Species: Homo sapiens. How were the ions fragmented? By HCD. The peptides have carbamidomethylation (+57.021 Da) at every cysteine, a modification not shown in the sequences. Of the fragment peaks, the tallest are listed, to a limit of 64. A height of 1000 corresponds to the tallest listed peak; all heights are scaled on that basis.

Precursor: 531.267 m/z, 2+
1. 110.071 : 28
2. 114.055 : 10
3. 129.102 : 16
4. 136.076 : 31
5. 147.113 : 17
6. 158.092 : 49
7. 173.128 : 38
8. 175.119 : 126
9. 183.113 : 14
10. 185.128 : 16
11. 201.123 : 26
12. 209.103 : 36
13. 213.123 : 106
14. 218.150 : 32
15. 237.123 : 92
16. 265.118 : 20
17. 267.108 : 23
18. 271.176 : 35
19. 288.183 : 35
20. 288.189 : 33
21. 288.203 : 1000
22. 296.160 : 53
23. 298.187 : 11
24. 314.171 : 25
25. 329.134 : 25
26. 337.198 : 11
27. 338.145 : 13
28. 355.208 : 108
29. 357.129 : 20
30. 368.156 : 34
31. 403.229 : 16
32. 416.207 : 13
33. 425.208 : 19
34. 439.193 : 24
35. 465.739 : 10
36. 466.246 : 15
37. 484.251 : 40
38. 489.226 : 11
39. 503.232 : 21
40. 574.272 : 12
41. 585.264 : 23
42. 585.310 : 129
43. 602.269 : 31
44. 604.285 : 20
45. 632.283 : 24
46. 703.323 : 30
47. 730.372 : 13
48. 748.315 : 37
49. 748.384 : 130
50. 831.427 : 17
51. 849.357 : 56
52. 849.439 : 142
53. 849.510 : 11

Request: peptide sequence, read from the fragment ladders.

Precursor m/z 531.267 at 2+ works out to 1060.519 Da neutral mass.

Beginning at water plus a proton (19.018), read the y ions from the C-terminus:
y1 147.113: +128.095 = K
y2 218.150: +71.037 = A
y3 355.208: +137.058 = H
y4 484.251: +129.043 = E
Mass difference, last y ion to MH+: 577.28 = a stretch that the mass alone does not identify

With a proton (1.007) as the starting point, the b ladder from the N-terminus reads:
b1 114.055: +113.048 = A with the terminal +42.01
b2 213.123: +99.068 = V
b3 314.171: +101.048 = T

Joining the ladders at b 314.171 and y 484.251: 264.11 = tentatively T + Y, order unknown

Result: (ac)-AVT(264.11 Da)EHAK, incomplete where a mass is shown.

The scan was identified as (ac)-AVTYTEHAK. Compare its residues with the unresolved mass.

YT accounts for the 264.11 gap (calc. 264.111).
Total: 1060.519 Da calculated, 1060.519 Da from the precursor.

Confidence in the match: very strong
Identified fragments: 110.07 is Imm-H, 114.06 is b1, 129.10 is y1-H2O, 136.08 is Imm-Y, 147.11 is y1, 185.13 is a2, 201.12 is y2-NH3, 213.12 is b2, 218.15 is y2, 296.16 is b3-H2O, 314.17 is b3, 337.20 is y3-H2O, 338.15 is int. EHA, 355.21 is y3, 368.16 is int. TEH, 416.21 is y7-H2O²⁺, 425.21 is y7²⁺, 439.19 is int. TEHA, 465.74 is y8-H2O²⁺, 484.25 is y4